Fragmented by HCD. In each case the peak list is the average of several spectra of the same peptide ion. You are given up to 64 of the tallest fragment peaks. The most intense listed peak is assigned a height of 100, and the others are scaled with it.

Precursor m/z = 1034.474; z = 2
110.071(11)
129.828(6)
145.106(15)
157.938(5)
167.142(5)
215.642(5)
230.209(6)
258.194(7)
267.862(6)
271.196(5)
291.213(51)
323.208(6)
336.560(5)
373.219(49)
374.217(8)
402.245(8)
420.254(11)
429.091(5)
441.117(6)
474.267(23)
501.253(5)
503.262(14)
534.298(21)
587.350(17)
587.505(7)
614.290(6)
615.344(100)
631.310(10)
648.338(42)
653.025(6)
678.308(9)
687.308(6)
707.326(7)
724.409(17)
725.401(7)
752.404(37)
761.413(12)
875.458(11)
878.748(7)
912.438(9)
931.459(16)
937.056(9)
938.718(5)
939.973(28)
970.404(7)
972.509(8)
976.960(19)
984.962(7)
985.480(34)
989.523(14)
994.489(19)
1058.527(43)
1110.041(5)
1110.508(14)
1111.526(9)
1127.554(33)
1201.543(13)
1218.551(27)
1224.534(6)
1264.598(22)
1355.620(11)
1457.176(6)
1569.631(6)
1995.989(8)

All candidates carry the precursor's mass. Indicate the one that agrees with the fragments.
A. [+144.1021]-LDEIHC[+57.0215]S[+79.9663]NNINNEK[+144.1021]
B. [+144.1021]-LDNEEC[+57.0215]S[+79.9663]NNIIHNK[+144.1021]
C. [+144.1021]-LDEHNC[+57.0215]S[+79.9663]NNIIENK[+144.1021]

Candidate A. b and y ion matches: 12 for A, 3 for B and 4 for C.

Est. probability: 99%
Interpreted peaks: {"y1": 291.213, "y2": 420.254, "y3": 534.298, "y4": 648.338, "y5": 761.413, "y6": 875.458, "y7": 989.523, "b1": 258.194, "b2": 373.219, "b4": 615.344, "b5": 752.404, "b6": 912.438, "y2-H2O": 402.245, "y4-NH3": 631.310, "y8-H3PO4": 1058.527, "y9-H3PO4": 1218.551, "y10-H3PO4": 1355.620, "y10-H3PO4++": 678.308, "a3": 474.267, "a4": 587.350, "a5": 724.409, "parent-H3PO4++": 985.480, "imm(H)": 110.071, "whole tag": 145.106, "b2 isotope": 374.217, "a5 isotope": 725.401}